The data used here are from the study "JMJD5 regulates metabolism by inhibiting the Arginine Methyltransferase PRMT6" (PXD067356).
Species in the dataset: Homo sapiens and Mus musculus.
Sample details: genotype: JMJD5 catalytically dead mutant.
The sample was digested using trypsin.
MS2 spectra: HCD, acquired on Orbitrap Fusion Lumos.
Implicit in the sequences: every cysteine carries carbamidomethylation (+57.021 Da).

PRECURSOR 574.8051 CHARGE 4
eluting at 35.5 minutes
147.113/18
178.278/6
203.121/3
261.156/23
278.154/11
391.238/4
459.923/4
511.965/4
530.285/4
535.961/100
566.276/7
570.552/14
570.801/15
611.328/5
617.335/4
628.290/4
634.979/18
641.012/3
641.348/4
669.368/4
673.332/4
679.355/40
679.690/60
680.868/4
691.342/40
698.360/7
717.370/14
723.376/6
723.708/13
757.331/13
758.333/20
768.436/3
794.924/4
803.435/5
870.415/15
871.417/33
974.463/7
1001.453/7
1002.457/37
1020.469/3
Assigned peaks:
mz,ion
147.113,y1
261.156,y3
459.923,b11+++
535.961,b13+++
570.552,precursor-NH3++++
570.801,precursor-NH3++++ iso1
611.328,b10++
617.335,b15+++
641.012,b16+++
641.348,b16+++ iso1
673.332,y7-H2O
679.355,b17+++
679.690,b17+++ iso1
680.868,b11-NH3++
691.342,y7
698.360,b18+++
717.370,b19+++
794.924,b13-NH3++
803.435,b13++
Best hit: HRRTMIISPERLDPFADGGK - good
Theoretical neutral mass: 2295.1906 Da
Precursor mass error: +0.3 ppm
Share of listed intensity explained: 62%
Bond coverage: 8 of 19
Measured neutral mass: 2295.191 Da
Stretches of unproven order: H1-E10, L12-D13, P14-F15